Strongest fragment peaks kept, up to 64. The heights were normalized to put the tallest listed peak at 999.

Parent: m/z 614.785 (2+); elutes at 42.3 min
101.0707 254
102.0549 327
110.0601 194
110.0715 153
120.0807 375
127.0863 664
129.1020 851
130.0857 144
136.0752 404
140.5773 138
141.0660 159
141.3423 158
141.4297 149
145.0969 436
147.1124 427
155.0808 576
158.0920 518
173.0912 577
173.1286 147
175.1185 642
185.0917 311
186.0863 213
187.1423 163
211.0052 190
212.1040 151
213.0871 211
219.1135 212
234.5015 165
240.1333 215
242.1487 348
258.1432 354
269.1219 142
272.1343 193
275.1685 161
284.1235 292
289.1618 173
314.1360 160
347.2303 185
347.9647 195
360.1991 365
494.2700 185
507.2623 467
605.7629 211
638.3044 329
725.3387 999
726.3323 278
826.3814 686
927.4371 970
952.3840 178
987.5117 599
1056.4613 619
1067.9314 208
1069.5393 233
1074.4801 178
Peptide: ATETTSMFANR - confident
Mods: none | Share of listed intensity explained: 50% | Bond coverage: 9 of 10 | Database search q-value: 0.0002 | Organism: Marchantia polymorpha | Measured neutral mass: 1227.555 Da | Residues whose order the peaks leave open: A1-T2
Peak annotations: y1 at 175.12 | y2 at 289.16 | y3 at 360.20 | y4 at 507.26 | y5 at 638.30 | y6 at 725.34 | y7 at 826.38 | y8 at 927.44 | y9 at 1056.46 | b2 at 173.09 | y1-NH3 at 158.09 | y2-NH3 at 272.13 | b2-H2O at 155.08 | b3-H2O at 284.12 | a2 at 145.10 | internal AN at 186.09 | internal FA at 219.11 | immonium E at 102.05 | immonium F at 120.08

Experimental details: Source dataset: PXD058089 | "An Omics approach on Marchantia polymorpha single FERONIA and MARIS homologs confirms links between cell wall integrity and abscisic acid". Derived from Marchantia polymorpha. Conditions of this sample: run type: fraction series; material: thallus with rhizoids; pooled conditions: Tak-1, Tak-2, Mpfer-1, Mpmri-1; extract: strong cation exchange fractionation; fraction: SCX fraction 6. Proteolysis was carried out with trypsin. Instrument: Q Exactive Plus, HCD.